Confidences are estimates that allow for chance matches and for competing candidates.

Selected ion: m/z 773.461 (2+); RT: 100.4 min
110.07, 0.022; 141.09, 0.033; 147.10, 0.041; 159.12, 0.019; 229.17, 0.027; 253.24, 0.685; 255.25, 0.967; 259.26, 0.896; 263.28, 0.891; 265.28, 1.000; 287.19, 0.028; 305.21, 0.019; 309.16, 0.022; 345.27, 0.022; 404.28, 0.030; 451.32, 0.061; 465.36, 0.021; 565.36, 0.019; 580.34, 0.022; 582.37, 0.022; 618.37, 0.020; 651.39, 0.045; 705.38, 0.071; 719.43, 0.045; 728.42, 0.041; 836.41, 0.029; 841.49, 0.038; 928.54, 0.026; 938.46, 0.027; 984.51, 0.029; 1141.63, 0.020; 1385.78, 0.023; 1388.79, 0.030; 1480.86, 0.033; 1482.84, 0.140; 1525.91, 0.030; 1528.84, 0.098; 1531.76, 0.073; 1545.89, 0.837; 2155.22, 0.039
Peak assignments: y1 = 451.32; y2 = 565.36; y3 = 728.42; y5 = 928.54; b1 = 404.28; b3 = 618.37; intact tag = 305.21
Top hit: [TMTpro]-VVDSLYNK[TMTpro]
Probability: 90%
Elemental formula: C58[13C]14H118N12[15N]4O20
Monoisotopic mass: 1544.9059 Da
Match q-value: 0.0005
Precursor neutral mass: 1544.907 Da

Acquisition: The sample comes from Cricetulus griseus. Experimental condition: run type: fraction series; strain: CHO-K1 GS; material: cells; extract: tryptic peptides, high pH reversed-phase fraction; fraction: fraction 3. Digest: trypsin. Spectra from timsTOF Pro.